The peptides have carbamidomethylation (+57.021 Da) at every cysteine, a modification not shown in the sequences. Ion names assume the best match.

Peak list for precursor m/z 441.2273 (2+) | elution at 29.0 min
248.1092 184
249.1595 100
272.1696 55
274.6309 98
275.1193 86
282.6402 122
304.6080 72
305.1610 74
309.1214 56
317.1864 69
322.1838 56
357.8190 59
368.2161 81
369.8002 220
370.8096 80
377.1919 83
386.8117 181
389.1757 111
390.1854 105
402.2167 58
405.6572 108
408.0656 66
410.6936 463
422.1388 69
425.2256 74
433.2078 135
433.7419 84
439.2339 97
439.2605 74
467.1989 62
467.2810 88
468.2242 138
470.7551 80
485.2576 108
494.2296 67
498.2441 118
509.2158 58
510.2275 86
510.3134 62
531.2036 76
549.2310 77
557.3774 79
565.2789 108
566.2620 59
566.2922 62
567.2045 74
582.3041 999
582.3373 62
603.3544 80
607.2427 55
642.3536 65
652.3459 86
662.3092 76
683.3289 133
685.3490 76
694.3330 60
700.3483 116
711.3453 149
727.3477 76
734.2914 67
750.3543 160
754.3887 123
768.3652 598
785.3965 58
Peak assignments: 322.1838 (y2), 485.2576 (y3), 582.3041 (y4), 711.3453 (y5), 768.3652 (y6), 305.1610 (y2-NH3), 468.2242 (y3-NH3), 565.2789 (y4-NH3), 750.3543 (y6-H2O)
Candidate: IGEPYFR
Reliability: almost certain
Theoretical neutral mass: 880.4443 Da
Precursor mass error: -4.8 ppm
Matched intensity: 32%
Bonds covered: 5 of 6
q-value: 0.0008
Protein match: Succinyl-CoA:coenzyme A transferase (CCNA_03840, A0A0H3CG62)
Residues: 215-221
Organism: Caulobacter vibrioides

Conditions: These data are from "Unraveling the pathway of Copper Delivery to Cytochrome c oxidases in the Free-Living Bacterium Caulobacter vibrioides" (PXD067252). Derived from Caulobacter vibrioides NA1000. Sample conditions: strain: NA1000; material: whole cells. Proteolysis: trypsin. Spectra from timsTOF Pro.